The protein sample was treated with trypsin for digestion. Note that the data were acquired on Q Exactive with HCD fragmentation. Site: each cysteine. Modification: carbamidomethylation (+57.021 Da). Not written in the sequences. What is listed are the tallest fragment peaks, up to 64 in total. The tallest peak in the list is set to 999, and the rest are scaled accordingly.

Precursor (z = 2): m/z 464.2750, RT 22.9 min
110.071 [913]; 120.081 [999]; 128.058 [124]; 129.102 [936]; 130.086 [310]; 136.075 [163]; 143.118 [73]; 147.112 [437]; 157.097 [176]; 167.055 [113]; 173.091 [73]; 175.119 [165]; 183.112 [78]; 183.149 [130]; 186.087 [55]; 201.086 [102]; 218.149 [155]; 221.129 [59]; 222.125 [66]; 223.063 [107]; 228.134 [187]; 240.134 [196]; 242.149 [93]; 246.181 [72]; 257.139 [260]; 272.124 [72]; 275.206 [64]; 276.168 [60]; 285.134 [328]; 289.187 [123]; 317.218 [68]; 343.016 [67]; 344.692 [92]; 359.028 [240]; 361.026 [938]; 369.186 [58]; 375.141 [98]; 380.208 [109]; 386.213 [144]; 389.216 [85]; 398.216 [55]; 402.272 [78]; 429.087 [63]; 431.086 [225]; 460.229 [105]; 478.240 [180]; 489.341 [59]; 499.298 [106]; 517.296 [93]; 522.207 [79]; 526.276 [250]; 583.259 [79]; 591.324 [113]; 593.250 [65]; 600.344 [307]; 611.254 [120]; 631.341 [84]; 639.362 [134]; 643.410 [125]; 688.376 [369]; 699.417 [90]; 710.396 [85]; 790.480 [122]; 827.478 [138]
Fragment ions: 110.071 Imm-H | 120.081 Imm-F | 129.102 y1-H2O | 130.086 y1-NH3 | 147.112 y1 | 218.149 y2 | 257.139 a2 | 285.134 b2 | 289.187 y3 | 380.208 b3-H2O | 389.216 internal-FLQ | 398.216 b3 | 402.272 y4 | 526.276 b4 | 639.362 b5 | 643.410 y6 | 710.396 b6 | 790.480 y7
Candidate: HFLQIAAK [99%]
Modified residues: none | Elemental formula: C44H70N12O10 | Explained intensity: 47% | Backbone bonds with an ion: 7 of 7 | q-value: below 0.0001 | Precursor neutral mass: 926.535 Da | Stretches of unproven order: none